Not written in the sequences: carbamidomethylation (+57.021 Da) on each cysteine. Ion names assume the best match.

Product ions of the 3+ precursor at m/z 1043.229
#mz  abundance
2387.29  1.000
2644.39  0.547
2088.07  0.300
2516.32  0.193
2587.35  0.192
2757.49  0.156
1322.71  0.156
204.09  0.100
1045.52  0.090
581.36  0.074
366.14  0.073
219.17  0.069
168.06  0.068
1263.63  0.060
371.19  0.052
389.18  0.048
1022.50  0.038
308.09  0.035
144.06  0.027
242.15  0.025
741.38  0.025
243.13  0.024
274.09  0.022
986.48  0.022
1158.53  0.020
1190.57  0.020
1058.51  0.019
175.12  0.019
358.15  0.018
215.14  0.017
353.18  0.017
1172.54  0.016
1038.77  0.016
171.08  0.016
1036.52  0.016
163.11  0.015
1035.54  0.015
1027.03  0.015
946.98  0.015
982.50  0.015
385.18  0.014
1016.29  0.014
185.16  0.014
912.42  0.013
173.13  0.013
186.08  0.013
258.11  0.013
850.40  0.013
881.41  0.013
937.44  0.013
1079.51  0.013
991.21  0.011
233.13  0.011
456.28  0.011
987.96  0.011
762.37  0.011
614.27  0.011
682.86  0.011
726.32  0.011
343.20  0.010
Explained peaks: 175.12 -> y1 | 581.36 -> y4 | 2387.29 -> y22 | 2516.32 -> y23 | 2587.35 -> y24 | 2644.39 -> y25 | 1322.71 -> y25^2+ | 2757.49 -> y26 | 242.15 -> b3 | 371.19 -> b4 | 741.38 -> b8 | 353.18 -> b4-H2O | 343.20 -> a4 | 215.14 -> int. TI | 243.13 -> int. LE | 258.11 -> int. GAE
Proposed peptides:
- AGLELGAEPETIVNSGLISPEGLAIDHIRR (probable, 90%)
Mods: none
Molecular formula: C136H227N39O45
Bonds covered: 8 of 29
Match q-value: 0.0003
Source protein: Nidogen-2 (NID2, Q14112)
Precursor neutral mass: 3126.665 Da
Order not shown by the fragments: A1-L3, P9-D26, H27-R29

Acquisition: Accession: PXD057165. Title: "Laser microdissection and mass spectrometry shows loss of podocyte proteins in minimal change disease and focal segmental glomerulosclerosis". The sample under study is from Homo sapiens. The sample: material: kidney glomeruli (laser-microdissected, FFPE biopsy); clinical group: primary focal segmental glomerulosclerosis. Enzyme used for proteolysis: trypsin. These spectra were measured on Q Exactive.